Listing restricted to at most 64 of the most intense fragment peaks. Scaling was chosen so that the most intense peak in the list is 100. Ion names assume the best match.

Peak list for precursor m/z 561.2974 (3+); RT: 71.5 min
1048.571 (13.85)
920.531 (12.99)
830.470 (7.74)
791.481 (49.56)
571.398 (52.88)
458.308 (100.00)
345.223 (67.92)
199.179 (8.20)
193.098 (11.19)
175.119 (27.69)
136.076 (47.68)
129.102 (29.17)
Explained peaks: y1 = 175.119, y3 = 345.223, y4 = 458.308, y5 = 571.398, y7 = 791.481, y8 = 920.531, y10 = 1048.571, a2 = 129.102, Y immonium = 136.076
Match: GVIC[Carbamidomethyl]GFGAEGYLLGLR (prob. 90%)
Formula: C76H120N20O21S
Intensity explained: 94%
Bond coverage: 7 of 15
Organism: Brucella abortus
Residues the ladder does not order: G1-F6, G7-A8, G10-Y11, G14-L15

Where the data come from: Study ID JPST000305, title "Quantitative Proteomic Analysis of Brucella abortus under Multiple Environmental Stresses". In terms of species, the sample is from Brucella abortus. Sample conditions: strain: 104-M; material: cells. Digest: trypsin. Data were collected on Q Exactive.